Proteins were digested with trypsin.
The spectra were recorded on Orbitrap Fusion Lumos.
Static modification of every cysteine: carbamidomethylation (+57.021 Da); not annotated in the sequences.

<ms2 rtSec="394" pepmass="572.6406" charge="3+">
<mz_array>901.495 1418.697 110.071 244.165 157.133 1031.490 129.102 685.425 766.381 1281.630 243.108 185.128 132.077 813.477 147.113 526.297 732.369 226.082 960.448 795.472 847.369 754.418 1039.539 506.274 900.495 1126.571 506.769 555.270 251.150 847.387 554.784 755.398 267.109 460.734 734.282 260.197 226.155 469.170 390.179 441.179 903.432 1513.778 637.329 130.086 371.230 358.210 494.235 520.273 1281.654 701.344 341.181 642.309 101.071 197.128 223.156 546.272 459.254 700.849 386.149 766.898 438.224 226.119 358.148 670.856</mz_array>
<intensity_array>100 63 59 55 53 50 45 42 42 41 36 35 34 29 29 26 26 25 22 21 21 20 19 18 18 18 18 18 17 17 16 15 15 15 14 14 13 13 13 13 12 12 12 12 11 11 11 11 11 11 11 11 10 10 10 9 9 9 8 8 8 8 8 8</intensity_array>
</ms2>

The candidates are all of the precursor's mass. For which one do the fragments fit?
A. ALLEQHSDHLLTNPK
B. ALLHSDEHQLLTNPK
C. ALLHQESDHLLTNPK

Best fit: B

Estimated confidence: 99%
Annotated peaks: Imm-Q 101.071 | Imm-H 110.071 | y1-H2O 129.102 | y1-NH3 130.086 | y1 147.113 | a2 157.133 | b2 185.128 | internal-LH-CO 223.156 | y2-H2O 226.155 | y2 244.165 | internal-LH 251.150 | internal-EH 267.109 | y3-NH3 341.181 | y3 358.210 | y4 459.254 | internal-HSDE 469.170 | b6 637.329 | b12-H2O 2+ 670.856 | y6 685.425 | y12-H2O 2+ 700.849 | y12-NH3 2+ 701.344 | b7 766.381 | y7-H2O 795.472 | y7 813.477 | b8 903.432 | b9 1031.490 | b10-H2O 1126.571 | y11 1281.654 | y12 1418.697 | y13-H2O 1513.778